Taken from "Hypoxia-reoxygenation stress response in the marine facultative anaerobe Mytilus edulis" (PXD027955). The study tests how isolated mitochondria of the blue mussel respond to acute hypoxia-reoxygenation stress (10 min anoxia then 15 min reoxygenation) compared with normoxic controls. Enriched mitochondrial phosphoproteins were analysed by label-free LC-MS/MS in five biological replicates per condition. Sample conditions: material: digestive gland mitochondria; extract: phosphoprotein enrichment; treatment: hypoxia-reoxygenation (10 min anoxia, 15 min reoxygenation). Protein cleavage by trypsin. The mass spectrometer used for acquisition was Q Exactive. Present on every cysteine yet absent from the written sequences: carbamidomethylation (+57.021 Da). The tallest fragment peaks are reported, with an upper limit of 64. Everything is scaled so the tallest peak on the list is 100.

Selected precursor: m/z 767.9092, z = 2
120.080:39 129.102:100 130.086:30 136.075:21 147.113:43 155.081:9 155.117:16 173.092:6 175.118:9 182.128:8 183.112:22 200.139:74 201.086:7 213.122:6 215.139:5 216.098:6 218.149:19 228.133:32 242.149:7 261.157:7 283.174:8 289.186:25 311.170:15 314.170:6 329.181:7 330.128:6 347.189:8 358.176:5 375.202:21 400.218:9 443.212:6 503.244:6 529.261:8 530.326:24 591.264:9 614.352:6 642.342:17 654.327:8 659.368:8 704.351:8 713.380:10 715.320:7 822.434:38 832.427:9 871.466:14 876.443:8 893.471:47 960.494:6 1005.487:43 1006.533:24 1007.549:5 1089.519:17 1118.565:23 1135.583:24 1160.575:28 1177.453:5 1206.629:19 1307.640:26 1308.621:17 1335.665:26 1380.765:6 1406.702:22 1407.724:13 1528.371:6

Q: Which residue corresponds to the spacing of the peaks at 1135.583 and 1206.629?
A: For a gap of 71.046, the match is alanine (A), with residue mass 71.037.

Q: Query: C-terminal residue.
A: Lysine, written K.

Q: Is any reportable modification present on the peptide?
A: No, none.

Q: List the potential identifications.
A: KAEAELAYELQAAK (near certain)

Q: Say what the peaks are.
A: y1-H2O = 129.102, y1-NH3 = 130.086, imm(Y) = 136.075, y1 = 147.113, int AE-CO = 173.092, b2-H2O = 182.128, b2-NH3 = 183.112, b2 = 200.139, int AE = 201.086, y2 = 218.149, int LQ = 242.149, y3 = 289.186, b3-H2O = 311.170, int AEL = 314.170, b3 = 329.181, int EAE = 330.128, b4 = 400.218, int EAEL = 443.212, b9^2 = 503.244, b5 = 529.261, y5 = 530.326, a6 = 614.352, b6 = 642.342, y6 = 659.368, b7 = 713.380, y7 = 822.434, b8 = 876.443, y8 = 893.471, b9 = 1005.487, b10 = 1118.565, y10 = 1135.583, y11 = 1206.629, y12 = 1335.665, y13 = 1406.702